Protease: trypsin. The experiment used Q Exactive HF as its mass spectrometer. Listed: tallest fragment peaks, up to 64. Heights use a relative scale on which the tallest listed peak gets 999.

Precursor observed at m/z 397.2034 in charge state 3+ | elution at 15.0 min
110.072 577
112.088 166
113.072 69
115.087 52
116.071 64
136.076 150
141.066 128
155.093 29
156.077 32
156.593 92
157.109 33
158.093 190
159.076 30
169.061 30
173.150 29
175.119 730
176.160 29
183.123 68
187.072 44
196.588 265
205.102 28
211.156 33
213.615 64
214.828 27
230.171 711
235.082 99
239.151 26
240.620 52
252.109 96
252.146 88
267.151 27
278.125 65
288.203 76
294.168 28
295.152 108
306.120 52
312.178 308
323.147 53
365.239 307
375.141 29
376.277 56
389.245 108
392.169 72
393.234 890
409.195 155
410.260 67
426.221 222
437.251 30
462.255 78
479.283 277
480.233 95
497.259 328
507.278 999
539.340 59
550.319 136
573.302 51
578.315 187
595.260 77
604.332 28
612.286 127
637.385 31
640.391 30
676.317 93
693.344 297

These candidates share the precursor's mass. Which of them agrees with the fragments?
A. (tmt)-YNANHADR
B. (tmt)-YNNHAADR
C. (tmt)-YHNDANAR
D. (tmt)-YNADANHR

D fits best. Matched b and y fragment ions: 5 for A, 3 for B, 2 for C and 11 for D.

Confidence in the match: near certain, 99%
Assigned peaks: 110.072 [H immonium] | 112.088 [R-NH3 immonium] | 136.076 [Y immonium] | 156.593 [y2++] | 157.109 [y1-H2O+] | 158.093 [y1-NH3+] | 159.076 [AD-CO internal] | 175.119 [y1+] | 187.072 [AD internal] | 205.102 [y3-NH3++] | 213.615 [y3++] | 230.171 [whole tag] | 240.620 [y4-NH3++] | 252.109 [NH internal] | 294.168 [y2-H2O+] | 295.152 [y2-NH3+] | 312.178 [y2+] | 323.147 [ANH internal] | 365.239 [a1+] | 393.234 [b1+] | 409.195 [y3-NH3+] | 426.221 [y3+] | 479.283 [a2+] | 480.233 [y4-NH3+] | 497.259 [y4+] | 507.278 [b2+] | 550.319 [a3+] | 578.315 [b3+] | 595.260 [y5-NH3+] | 612.286 [y5+] | 676.317 [b4-NH3+] | 693.344 [b4+]